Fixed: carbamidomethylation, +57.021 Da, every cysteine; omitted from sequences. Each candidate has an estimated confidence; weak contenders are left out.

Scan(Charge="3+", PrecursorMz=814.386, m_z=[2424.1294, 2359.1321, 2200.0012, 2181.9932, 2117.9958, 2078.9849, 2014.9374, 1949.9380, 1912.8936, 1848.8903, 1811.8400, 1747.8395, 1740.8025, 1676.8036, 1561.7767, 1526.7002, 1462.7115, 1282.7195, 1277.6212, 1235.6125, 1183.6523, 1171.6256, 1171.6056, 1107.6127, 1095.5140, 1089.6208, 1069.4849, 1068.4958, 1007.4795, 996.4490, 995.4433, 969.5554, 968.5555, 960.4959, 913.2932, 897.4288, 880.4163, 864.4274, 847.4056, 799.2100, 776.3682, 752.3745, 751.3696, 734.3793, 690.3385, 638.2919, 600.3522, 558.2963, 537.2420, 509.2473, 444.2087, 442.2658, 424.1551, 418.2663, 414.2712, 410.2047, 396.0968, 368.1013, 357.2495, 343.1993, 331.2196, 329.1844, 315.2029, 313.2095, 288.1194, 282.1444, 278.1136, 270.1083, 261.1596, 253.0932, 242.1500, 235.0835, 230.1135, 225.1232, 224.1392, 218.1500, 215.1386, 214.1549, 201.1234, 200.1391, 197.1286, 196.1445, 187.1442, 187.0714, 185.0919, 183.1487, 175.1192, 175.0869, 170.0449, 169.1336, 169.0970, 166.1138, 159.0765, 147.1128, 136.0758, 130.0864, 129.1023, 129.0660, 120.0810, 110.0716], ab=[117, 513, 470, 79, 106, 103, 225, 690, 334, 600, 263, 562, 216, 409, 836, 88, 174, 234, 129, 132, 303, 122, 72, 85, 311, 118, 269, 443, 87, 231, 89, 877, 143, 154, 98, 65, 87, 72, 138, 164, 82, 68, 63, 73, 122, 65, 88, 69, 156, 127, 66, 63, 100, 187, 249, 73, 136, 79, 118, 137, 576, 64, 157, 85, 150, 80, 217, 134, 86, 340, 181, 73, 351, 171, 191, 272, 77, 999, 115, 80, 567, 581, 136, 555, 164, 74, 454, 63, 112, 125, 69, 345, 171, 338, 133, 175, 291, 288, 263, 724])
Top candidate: QIGETTADVM[Oxidation]CEILAFEADRR (confidence 0.99)
Modifications: oxidation on M10
Protein: V-type proton ATPase subunit (LOC118273199, A0A2H1VEI1)
Species: Spodoptera frugiperda
Neutral mass: 2440.136 Da
Order taken from the database: Q1-I2, G3-E4, D8-V9, C11-L14, A15-D19
Matched peaks:
mz,ion
175.1192,y(1)
331.2196,y(2)
166.1138,y(2)++
864.4274,y(7)
690.3385,y(11)++
1526.7002,y(12)
1740.8025,y(14)
1811.8400,y(15)
1912.8936,y(16)
1007.4795,y(17)++
2200.0012,y(19)
242.1500,b(2)
313.2095,y(2)-H2O
776.3682,y(6)-NH3
847.4056,y(7)-NH3
960.4959,y(8)-NH3
1462.7115,y(12)-CH4SO
1561.7767,y(13)-CH4SO
1676.8036,y(14)-CH4SO
1747.8395,y(15)-CH4SO
1848.8903,y(16)-CH4SO
1949.9380,y(17)-CH4SO
2078.9849,y(18)-CH4SO
2181.9932,y(19)-H2O
224.1392,b(2)-H2O
225.1232,b(2)-NH3
282.1444,b(3)-NH3
410.2047,b(4)-H2O
897.4288,b(9)-H2O
214.1549,a(2)
270.1083,internal GET-H2O
288.1194,internal GET
120.0810,F immonium

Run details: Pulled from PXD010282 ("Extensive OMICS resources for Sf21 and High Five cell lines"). The study covers Spodoptera frugiperda and Trichoplusia ni. Proteins were subjected to digestion with trypsin. These are deconvoluted peaks, so an ion of higher charge, the precursor included, can appear at its 1+ m/z.